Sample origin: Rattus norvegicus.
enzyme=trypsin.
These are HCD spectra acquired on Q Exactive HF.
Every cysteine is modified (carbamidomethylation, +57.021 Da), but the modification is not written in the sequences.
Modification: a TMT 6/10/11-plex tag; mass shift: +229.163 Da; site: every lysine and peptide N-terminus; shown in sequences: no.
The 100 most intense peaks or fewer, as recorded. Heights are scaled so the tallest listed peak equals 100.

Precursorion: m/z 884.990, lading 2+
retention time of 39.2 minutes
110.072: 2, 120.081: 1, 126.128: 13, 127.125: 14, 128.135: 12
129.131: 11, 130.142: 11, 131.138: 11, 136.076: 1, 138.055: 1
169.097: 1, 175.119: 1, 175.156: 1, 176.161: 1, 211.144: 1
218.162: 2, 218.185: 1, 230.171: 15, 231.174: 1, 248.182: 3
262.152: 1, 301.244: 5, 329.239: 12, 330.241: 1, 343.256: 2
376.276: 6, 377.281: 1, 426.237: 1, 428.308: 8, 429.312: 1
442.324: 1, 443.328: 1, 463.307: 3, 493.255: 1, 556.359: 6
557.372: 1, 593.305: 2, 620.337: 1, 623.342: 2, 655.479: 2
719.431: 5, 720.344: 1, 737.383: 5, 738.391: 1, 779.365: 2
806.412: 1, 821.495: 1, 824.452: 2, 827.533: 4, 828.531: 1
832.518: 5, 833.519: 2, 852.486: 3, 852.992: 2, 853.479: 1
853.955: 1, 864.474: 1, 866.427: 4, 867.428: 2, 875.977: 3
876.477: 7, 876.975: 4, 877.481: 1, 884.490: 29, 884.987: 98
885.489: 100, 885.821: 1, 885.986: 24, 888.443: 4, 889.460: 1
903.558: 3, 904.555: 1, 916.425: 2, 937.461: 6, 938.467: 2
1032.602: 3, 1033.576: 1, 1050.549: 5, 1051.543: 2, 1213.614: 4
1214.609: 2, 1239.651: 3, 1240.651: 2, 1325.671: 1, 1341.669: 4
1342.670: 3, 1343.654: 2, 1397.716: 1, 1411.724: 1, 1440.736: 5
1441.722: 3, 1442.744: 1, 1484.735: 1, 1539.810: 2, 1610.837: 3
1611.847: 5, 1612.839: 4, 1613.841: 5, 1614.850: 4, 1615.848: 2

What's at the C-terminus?
K (lysine).

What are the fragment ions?
- 376.276: y1 +K
- 463.307: y2 +S
- 623.342: y3 +C
- 737.383: y4 +N
- 866.427: y5 +E
- 937.461: y6 +A
- 1050.549: y7 +L
- 1213.614: y8 +Y
- 1341.669: y9 +Q
- 1440.736: y10 +V
- 329.239: b1 +V
- 428.308: b2 +V
- 719.431: b4 +QY
- 832.518: b5 +L
- 903.558: b6 +A
- 1032.602: b7 +E
- 301.244: a1
- 875.977: precursor-H2O++
- 876.477: precursor-NH3++
- 884.987: precursor++
- 136.076: Y immonium
- 230.171: cleaved tag
- 126.128: reporter
- 127.125: reporter
- 128.135: reporter
- 129.131: reporter
- 130.142: reporter
- 131.138: reporter
- 231.174: cleaved tag isotope
- 330.241: b1 isotope
- 377.281: y1 isotope
- 429.312: b2 isotope
- 738.391: y4 isotope
- 833.519: b5 isotope
- 867.428: y5 isotope
- 876.975: precursor-NH3++ isotope
- 877.481: precursor-NH3++ 2nd isotope
- 885.489: precursor++ isotope
- 885.986: precursor++ 2nd isotope
- 904.555: b6 isotope
- 938.467: y6 isotope
- 1214.609: y8 isotope
- 1342.670: y9 isotope

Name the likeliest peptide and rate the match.
1) VVQYLAENCSK (prob. 0.99)

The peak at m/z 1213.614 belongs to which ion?
m/z 1213.614 corresponds to y8, i.e. the last 8 residues (YLAENCSK), charge 1+.

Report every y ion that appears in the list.
y1, y2, y3, y4, y5, y6, y7, y8, y9 and y10.

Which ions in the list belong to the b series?
b1, b2, b4, b5, b6 and b7.